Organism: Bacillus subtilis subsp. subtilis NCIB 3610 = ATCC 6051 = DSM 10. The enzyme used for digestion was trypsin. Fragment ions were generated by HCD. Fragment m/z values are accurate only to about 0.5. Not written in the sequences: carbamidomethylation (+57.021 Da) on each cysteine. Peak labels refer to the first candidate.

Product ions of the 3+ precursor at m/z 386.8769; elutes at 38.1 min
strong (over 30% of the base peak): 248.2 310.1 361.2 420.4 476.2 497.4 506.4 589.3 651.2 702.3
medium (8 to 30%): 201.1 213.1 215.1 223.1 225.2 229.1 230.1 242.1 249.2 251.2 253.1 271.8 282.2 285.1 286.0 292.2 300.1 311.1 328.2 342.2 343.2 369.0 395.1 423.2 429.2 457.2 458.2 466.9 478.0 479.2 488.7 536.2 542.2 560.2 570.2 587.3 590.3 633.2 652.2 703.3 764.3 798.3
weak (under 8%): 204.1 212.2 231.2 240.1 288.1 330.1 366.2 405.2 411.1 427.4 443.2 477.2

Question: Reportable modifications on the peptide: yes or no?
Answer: Nope.

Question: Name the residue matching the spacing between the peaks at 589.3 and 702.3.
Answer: Difference 113.0, in line with leucine or isoleucine (L/I) (residue mass 113.1).

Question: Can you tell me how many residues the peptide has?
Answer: It has 10 residues.

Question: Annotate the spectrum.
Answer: 229.1 = b4^2+, 248.2 = y2, 342.2 = b6^2+, 361.2 = y3, 411.1 = y7-H2O^2+, 420.4 = y7^2+, 457.2 = b4, 476.2 = y4, 477.2 = y4 13C, 478.0 = y8^2+, 506.4 = y9^2+, 570.2 = b5, 589.3 = y5, 590.3 = y5 13C, 702.3 = y6, 703.3 = y6 13C, 798.3 = b7

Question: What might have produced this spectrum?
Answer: FGDHLLDITK, probability 0.99

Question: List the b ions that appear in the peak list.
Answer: b4, b5, b6 and b7.

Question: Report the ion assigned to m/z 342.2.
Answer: The m/z 342.2 peak is b6^2+, meaning the first 6 residues (FGDHLL), charge 2+.